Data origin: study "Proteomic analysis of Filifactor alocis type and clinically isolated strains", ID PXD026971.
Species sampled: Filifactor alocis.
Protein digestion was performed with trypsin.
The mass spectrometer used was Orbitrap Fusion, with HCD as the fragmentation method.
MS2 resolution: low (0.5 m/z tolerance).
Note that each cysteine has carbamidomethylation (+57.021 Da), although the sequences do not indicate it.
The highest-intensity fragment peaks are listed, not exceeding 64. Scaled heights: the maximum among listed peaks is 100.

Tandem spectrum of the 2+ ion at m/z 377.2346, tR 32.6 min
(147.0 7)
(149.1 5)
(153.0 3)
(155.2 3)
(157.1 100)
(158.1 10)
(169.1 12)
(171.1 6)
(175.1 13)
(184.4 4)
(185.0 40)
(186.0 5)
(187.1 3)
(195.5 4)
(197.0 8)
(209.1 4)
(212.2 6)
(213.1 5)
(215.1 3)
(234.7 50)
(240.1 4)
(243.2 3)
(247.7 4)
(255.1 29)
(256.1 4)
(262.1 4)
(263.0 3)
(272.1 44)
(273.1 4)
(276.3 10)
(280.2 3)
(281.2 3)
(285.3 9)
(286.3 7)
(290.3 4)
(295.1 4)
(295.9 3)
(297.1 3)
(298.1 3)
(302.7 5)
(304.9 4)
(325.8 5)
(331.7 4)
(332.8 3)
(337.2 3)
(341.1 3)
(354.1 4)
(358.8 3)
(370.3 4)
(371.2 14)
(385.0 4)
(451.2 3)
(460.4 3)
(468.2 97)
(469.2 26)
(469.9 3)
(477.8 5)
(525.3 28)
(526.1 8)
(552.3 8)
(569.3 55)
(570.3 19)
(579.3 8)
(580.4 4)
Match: AITPVPR - 99%
Modifications: none | Molecular formula: C34H60N10O9 | Calculated mass: 752.4545 Da | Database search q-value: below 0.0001 | Protein: Bifunctional protein FolD (folD, D6GST6) | Position in protein: 265-271 | Taxon: Filifactor alocis | Residues whose order the peaks leave open: A1-I2
Peak labels: y1 = 175.1, y2 = 272.1, y3 = 371.2, y4 = 468.2, y4++ = 234.7, y5 = 569.3, y5++ = 285.3, b2 = 185.0, b6 = 579.3, y2-NH3 = 255.1, y3-NH3 = 354.1, y4-NH3 = 451.2, y5-NH3 = 552.3, y5-H2O++ = 276.3, a2 = 157.1, y4 isotope = 469.2, y5 isotope = 570.3